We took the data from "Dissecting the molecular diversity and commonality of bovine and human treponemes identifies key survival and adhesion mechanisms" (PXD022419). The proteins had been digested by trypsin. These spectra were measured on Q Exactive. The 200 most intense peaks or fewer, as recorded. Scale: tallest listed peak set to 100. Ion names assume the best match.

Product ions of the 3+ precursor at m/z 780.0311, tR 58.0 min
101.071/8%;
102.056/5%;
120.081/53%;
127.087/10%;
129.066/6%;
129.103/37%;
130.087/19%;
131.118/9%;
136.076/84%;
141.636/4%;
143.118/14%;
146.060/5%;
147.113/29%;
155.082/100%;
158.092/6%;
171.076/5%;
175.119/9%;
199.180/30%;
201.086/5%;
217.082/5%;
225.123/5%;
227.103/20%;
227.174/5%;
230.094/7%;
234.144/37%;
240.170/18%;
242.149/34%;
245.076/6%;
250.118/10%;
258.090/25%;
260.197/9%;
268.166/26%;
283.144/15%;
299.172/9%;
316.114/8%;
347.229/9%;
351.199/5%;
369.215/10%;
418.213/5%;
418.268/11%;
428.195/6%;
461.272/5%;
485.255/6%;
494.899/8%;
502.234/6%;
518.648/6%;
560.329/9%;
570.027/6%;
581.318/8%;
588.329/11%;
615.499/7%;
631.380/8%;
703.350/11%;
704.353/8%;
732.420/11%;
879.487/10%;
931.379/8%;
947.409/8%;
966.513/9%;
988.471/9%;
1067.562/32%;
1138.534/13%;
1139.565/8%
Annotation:
136.08,immonium Y
129.10,y1-H2O
242.15,b3
147.11,y1
268.17,int GIP
130.09,y1-NH3
588.33,y5
703.35,y6
260.20,y2
704.35,y6 isotope
101.07,a2
316.11,int EDA
428.20,int GIPC[Carbamidomethyl]
129.07,b2
102.06,immonium E
Top candidate: AGIPC[Carbamidomethyl]LGIETDYTDEDAEQLK (prob. 90%)
Modified residues: carbamidomethylation on C5
Molecular formula: C99H156N24O39S
Monoisotopic mass: 2337.0682 Da
Mass error: +1.4 ppm
Matched intensity: 32%
Bonds covered: 6 of 20
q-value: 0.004
From protein: (R)-2-hydroxyglutaryl-CoA dehydratase subunit beta (TPE_0431, S5ZK33)
Protein positions: 387-407
Precursor neutral mass: 2337.071 Da
Residues the ladder does not order: A1-G2, P4-E15, A17-Q19
Probably mixed in: IIPGITSFTAAAAISK (2+), giving b2 227.17, y2 234.14, y3 347.23, y4 418.27, y7 631.38, y8 732.42, y9 879.49